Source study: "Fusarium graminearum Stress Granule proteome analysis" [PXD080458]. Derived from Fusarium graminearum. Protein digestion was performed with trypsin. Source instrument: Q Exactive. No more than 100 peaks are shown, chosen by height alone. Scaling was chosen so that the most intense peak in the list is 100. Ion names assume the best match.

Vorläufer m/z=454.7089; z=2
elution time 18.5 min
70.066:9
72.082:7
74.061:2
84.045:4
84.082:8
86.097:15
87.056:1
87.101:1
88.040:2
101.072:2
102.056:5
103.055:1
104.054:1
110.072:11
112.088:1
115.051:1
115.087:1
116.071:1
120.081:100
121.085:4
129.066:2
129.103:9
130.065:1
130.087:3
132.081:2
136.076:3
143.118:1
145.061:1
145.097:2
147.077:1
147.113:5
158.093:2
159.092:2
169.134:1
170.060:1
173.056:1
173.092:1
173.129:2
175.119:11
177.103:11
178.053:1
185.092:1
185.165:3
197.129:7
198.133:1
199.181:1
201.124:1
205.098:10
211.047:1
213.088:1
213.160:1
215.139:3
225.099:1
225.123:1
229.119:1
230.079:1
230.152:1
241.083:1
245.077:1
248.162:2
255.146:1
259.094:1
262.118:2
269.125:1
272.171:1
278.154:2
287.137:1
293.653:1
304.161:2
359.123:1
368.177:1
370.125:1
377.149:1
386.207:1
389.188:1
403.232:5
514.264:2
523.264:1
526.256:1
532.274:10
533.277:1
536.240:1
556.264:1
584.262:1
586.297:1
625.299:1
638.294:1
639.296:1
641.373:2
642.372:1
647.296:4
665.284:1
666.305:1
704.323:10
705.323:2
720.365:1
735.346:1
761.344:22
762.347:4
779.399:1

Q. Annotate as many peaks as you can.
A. 175.119 -> y1 +R; 304.161 -> y2 +E; 403.232 -> y3 +V; 532.274 -> y4 +E; 647.296 -> y5 +D; 704.323 -> y6 +G; 761.344 -> y7 +G; 205.098 -> b2 +FG; 262.118 -> b3 +G; 377.149 -> b4 +D; 158.093 -> y1-NH3; 287.137 -> y2-NH3; 386.207 -> y3-NH3; 514.264 -> y4-H2O; 177.103 -> a2; 87.056 -> internal GG-CO; 115.051 -> internal GG; 145.061 -> internal GD-CO; 173.056 -> internal GD; 201.124 -> internal EV-CO; 229.119 -> internal EV; 230.079 -> internal GGD; 245.077 -> internal DE; 359.123 -> internal GGDE; 72.082 -> imm. V; 84.045 -> imm. E-H2O; 88.040 -> imm. D; 102.056 -> imm. E; 112.088 -> imm. R-NH3; 120.081 -> imm. F; 121.085 -> imm. F isotope; 533.277 -> y4 isotope; 705.323 -> y6 isotope; 762.347 -> y7 isotope

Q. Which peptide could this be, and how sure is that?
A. FGGDEVER (99%)

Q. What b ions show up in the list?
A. b2, b3 and b4.